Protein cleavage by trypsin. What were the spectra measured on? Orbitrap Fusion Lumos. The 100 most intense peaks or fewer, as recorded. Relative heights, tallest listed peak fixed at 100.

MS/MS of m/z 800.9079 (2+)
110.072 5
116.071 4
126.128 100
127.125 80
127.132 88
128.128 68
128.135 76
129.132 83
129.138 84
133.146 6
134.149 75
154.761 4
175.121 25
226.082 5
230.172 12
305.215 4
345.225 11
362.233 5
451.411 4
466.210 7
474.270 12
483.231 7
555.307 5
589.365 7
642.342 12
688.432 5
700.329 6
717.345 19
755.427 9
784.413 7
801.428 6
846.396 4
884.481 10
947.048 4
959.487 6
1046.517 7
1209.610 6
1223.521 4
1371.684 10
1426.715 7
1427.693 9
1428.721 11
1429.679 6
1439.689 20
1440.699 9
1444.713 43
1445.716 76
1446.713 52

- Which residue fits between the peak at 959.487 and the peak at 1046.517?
  The step is 87.030; serine (S) has residue mass 87.032 and matches it.

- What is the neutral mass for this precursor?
  1599.801 Da, i.e. (m/z − 1.00728) × 2.

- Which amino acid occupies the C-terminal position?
  R, arginine.

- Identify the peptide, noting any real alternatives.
  #1 (+304.21)-SYSLENEEAVR (confidence 0.90)

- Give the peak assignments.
  175.121  y1
345.225  y3
474.270  y4
717.345  y6
846.396  y7
959.487  y8
1046.517  y9
555.307  b2
642.342  b3
755.427  b4
884.481  b5
1426.715  b10
700.329  y6-NH3
305.215  tag ion
126.128  tag reporter
127.125  tag reporter
127.132  tag reporter
128.128  tag reporter
128.135  tag reporter
129.132  tag reporter
129.138  tag reporter
133.146  tag reporter
134.149  tag reporter

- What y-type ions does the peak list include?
  y1, y3, y4, y6, y7, y8 and y9.

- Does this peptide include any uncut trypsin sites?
  Missed sites: 0.

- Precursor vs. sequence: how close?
  Calc. m/z 800.9105, error -3.3 ppm.

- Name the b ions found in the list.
  b2, b3, b4, b5 and b10.